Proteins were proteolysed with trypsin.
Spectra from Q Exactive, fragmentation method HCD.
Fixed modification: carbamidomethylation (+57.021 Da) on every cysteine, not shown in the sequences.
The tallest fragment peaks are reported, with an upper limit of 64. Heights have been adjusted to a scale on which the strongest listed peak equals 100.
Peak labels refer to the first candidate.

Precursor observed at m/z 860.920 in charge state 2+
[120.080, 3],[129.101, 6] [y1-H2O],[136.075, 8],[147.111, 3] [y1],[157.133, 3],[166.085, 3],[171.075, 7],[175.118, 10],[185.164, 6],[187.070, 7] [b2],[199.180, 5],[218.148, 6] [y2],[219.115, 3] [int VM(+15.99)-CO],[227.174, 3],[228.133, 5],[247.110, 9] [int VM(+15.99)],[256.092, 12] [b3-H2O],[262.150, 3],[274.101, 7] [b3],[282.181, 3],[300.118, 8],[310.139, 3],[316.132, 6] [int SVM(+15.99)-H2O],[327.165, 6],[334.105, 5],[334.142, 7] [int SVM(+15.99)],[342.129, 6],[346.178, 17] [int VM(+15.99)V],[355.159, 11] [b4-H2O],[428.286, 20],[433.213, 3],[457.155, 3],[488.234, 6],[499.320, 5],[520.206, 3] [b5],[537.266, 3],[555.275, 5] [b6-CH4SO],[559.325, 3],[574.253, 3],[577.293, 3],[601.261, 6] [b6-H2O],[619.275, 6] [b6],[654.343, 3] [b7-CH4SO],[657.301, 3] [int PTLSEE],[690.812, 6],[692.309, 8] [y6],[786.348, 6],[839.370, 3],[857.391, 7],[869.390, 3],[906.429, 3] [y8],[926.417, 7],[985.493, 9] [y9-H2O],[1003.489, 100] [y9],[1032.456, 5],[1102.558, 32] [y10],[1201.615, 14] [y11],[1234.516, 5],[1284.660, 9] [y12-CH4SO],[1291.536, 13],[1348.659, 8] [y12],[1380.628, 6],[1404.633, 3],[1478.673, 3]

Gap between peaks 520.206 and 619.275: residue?
Difference 99.069, in line with valine (V) (residue mass 99.068).

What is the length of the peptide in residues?
Its length is 16 residues.

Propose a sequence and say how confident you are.
GESVM(+15.99)VVPTLSEEEAK (99%)

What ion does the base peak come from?
m/z 1003.489 corresponds to y9, i.e. the last 9 residues (PTLSEEEAK), charge 1+.

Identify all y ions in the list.
y1, y2, y6, y8, y9, y10, y11 and y12.

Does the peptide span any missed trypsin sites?
Zero.

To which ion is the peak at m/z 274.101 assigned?
The ion b3 gives the peak at m/z 274.101; it corresponds to the first 3 residues (GES), charge 1+.